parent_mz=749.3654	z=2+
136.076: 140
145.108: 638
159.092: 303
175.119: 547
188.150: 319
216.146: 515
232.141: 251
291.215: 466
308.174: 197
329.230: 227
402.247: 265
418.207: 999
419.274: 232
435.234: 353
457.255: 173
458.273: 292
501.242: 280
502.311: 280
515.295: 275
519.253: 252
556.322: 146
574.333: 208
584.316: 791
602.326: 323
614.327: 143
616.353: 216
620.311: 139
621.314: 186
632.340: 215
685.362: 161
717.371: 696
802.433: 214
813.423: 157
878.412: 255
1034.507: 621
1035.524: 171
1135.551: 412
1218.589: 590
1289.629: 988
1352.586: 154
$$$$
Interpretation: [iTRAQ4plex]-AM[Oxidation]TGVEQWPYR
How sure: 0.99
Elemental formula: C64[13C]3H100N17[15N]O19S | Intensity explained: 53% | Bond coverage: 7 of 10 | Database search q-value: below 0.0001
Marked peaks: imm. Y = 136.076, cleaved tag = 145.108, imm. W = 159.092, y1 = 175.119, a1 = 188.150, b1 = 216.146, y3-NH3 = 418.207, y3 = 435.234, b4-CH4SO = 457.255, b5-CH4SO = 556.322, b5 = 620.311, y4 = 621.314, b6-CH4SO = 685.362, precursor-CH4SO(2+) = 717.371, b7-CH4SO = 813.423, y6 = 878.412, y8 = 1034.507, y9 = 1135.551, y10-CH4SO = 1218.589

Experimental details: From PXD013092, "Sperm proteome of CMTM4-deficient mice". The sample was obtained from Mus musculus. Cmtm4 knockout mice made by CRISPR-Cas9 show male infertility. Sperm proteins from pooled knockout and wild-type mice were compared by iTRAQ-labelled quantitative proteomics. Recorded for this sample: material: sperm; itraq mix: Cmtm4 knockout and wild type. Digestion protease: trypsin. Mass spectrometer: Q Exactive.